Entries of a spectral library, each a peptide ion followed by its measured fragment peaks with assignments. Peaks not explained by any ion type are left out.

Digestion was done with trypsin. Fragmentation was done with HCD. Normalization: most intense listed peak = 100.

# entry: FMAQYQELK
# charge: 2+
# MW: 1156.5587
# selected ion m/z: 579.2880
Ion m/z;I;assignment
101.071;7;immonium Q
104.053;8;immonium M
120.081;79;immonium F
129.102;9;y1-H2O
130.087;6;y1-NH3
136.076;5;immonium Y
147.113;12;y1
175.091;6;int(MA-CO)
200.103;15;int(AQ)
203.085;3;int(MA)
251.122;100;a2
258.109;6;int(QE)
260.197;14;y2
279.117;25;b2
292.129;13;int(QY)
331.144;3;int(MAQ)
363.166;6;int(AQY)
371.229;10;y3-H2O
389.240;12;y3
403.161;7;int(YQE-H2O)
421.172;16;int(YQE)
491.225;4;int(AQYQ)
499.287;5;y4-H2O
500.272;6;y4-NH3
517.298;10;y4
534.257;3;int(YQEL)
680.362;32;y5
790.411;4;y6-H2O
791.395;11;y6-NH3
808.421;16;y6
879.458;70;y7
1010.497;15;y8
Match probability: 99%

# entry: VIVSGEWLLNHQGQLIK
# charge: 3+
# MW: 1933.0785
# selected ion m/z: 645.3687
Ion m/z;I;assignment
129.102;7;y1-H2O
130.086;9;y1-NH3
147.113;15;y1
159.092;16;immonium W
159.113;3;int(VS-CO)
185.165;100;a2
187.108;5;int(VS)
213.160;42;b2
260.197;8;y2
274.104;7;int(SGE)
373.150;4;int(GEW)
373.173;5;int(VSGE)
373.281;3;y3
460.183;8;int(SGEW)
558.362;8;y5
582.350;3;y10++
675.392;7;y11++
686.421;7;y6
768.420;6;y13++
811.937;13;y14++
823.479;11;y7
861.471;11;y15++
920.498;3;y8-NH3
937.525;17;y8
1033.582;3;y9-NH3
1050.606;20;y9
1163.693;11;y10
1349.775;3;y11
Match probability: 99%

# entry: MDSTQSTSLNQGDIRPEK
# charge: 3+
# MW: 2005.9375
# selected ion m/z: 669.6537
Ion m/z;I;assignment
101.071;37;immonium Q
104.053;100;immonium M
129.102;46;y1-H2O
130.086;27;y1-NH3
147.113;44;y1
171.076;26;int(ST-H2O)
189.087;14;int(ST)
219.080;40;a2
230.114;18;int(TQ)
247.075;65;b2
334.107;21;b3
373.209;25;y3
417.144;16;b4-H2O
529.314;21;y4
642.394;70;y5
722.875;29;y13++
778.392;26;y14-NH3++
814.444;69;y7
938.455;14;y17++
942.499;37;y8
1039.525;16;y9-NH3
1056.544;55;y9
1169.631;19;y10
1256.661;26;y11
1357.713;16;y12
1444.744;20;y13
Match probability: 99%